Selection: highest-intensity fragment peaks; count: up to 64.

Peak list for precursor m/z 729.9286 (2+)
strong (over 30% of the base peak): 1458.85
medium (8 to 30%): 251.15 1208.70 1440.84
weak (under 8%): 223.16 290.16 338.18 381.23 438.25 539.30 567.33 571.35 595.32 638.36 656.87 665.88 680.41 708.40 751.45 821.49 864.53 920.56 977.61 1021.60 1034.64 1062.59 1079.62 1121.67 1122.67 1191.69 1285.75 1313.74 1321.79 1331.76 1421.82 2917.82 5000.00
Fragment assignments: y3 (381.23) | y4 (438.25) | y5 (539.30) | y6 (638.36) | y7 (751.45) | y8 (864.53) | y9 (977.61) | y10 (1034.64) | y11 (1121.67) | y12 (1208.70) | y13 (1321.79) | b2 (251.15) | b3 (338.18) | b6 (595.32) | b7 (708.40) | b8 (821.49) | b9 (920.56) | b10 (1021.60) | b13++ (656.87) | a2 (223.16) | a6 (567.33) | a7 (680.41) | p (1458.85) | y11 M+1 (1122.67)
Putative peptide: HLSSGLLLVTGPHK (0.99)
Modifications: none
Precursor mass error: +4.9 ppm
Explained intensity: 84%
Backbone bonds with an ion: 12 of 13
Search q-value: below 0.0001
Measured neutral mass: 1457.843 Da
Order not fixed by the main ion series: P12-H13

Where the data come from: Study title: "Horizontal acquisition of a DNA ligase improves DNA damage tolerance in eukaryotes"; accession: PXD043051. Material from Adineta vaga was analysed. For digestion, trypsin was used. Run on timsTOF Pro.